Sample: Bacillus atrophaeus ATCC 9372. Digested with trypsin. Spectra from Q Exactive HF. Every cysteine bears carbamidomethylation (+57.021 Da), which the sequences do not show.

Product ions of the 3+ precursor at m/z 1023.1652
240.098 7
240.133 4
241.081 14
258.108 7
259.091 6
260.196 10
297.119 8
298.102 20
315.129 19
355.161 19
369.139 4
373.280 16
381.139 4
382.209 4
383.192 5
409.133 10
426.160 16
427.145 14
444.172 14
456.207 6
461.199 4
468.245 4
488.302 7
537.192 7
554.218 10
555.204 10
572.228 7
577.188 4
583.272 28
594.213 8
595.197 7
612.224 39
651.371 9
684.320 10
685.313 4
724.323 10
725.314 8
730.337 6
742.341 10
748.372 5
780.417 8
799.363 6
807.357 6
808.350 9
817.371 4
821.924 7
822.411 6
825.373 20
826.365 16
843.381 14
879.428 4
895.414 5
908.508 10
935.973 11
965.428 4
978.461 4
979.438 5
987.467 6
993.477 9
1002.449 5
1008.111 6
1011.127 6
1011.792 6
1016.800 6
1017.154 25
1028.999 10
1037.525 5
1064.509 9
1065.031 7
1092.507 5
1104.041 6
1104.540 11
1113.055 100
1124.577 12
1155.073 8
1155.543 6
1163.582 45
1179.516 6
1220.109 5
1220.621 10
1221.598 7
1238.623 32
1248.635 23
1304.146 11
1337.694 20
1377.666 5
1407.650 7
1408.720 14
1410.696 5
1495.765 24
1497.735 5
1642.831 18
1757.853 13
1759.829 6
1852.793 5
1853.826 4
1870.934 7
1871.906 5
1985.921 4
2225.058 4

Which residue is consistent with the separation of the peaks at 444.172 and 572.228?
The observed gap, 128.056, agrees with the residue mass of glutamine (Q), 128.059.

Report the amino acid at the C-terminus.
K = lysine.

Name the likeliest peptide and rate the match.
QGEEQGLTPAADLDFSAVNSEKEYDLLK [fairly high]

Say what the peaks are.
{"y20^2": 1113.055, "y21^2": 1163.582, "b6-NH3": 612.224, "y10": 1238.623, "int PAADLD": 583.272, "p-H2O^3": 1017.154, "y13": 1495.765, "y23^2": 1248.635, "b8-H2O": 825.373, "b3-NH3": 298.102, "y11": 1337.694, "b3": 315.129, "int PAAD": 355.161, "y14": 1642.831, "b8-NH3": 826.365, "y3": 373.280, "b4-H2O": 426.160, "y12": 1408.720, "b4": 444.172, "int EE-H2O": 241.081, "b4-NH3": 427.145, "b8": 843.381, "y15": 1757.853, "y9": 1124.577, "y20-NH3^2": 1104.540, "y24-NH3^2": 1304.146, "y16^2": 935.973, "y7": 908.508, "y10-H2O": 1220.621, "b7": 742.341, "b5-NH3": 555.204, "b7-H2O": 724.323, "b5-H2O": 554.218, "y2": 260.196, "y18^2": 1028.999, "y17^2": 993.477, "y5": 651.371, "y19^2": 1064.509, "b3-H2O": 297.119, "b7-NH3": 725.314, "y21-NH3^2": 1155.073, "y6": 780.417, "int EQ-H2O": 240.098, "y10-NH3": 1221.598, "y16": 1870.934, "int EQ": 258.108, "y4": 488.302, "y14^2": 821.924, "b14-H2O": 1407.650, "b5": 572.228, "y20-H2O^2": 1104.041, "int EE": 259.091, "b12-H2O": 1179.516, "y22^2": 1220.109, "y13^2": 748.372, "y15^2": 879.428, "y20": 2225.058, "int PAA": 240.133, "int PAADL": 468.245}